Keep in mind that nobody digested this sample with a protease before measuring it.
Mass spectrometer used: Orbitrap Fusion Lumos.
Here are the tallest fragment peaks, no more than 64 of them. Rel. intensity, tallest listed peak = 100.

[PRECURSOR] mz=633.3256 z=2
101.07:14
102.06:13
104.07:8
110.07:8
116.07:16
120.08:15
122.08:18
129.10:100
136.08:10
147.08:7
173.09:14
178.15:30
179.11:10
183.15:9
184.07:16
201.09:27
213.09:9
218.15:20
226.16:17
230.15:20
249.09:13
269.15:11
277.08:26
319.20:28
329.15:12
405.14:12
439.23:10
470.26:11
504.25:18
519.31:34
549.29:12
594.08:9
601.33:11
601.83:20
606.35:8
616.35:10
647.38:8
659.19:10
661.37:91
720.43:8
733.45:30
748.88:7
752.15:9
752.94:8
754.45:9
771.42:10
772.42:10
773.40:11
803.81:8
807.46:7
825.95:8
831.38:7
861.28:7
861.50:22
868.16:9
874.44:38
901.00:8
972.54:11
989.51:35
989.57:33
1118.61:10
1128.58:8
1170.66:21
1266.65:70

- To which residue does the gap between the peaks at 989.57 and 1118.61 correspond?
  The gap amounts to 129.04; the matching residue is glutamate (E) at residue mass 129.04.

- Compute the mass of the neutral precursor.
  A neutral mass of 1264.637 Da follows from (m/z − 1.00728) × 2.

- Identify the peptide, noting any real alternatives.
  - M(+15.99)EQQTISITKA, confident, 99%

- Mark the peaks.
  218.15 = y(2), 319.20 = y(3), 519.31 = y(5), 733.45 = y(7), 861.50 = y(8), 989.57 = y(9), 1118.61 = y(10), 277.08 = b(2), 405.14 = b(3), 972.54 = y(9)-NH3, 213.09 = b(2)-CH4SO, 249.09 = a(2), 601.33 = precursor-CH4SO²⁺, 101.07 = Imm-Q, 102.06 = Imm-E

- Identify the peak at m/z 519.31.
  m/z: 519.31 | Ion: y(5) | Description: the last 5 residues (SITKA), charge 1+

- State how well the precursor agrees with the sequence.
  The error is +2.6 ppm, given a calculated m/z of 633.3239.

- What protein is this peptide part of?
  DNA replication licensing factor MCM6 (MCM6, Q14566), residues 477 to 487.

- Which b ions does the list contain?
  b2 and b3.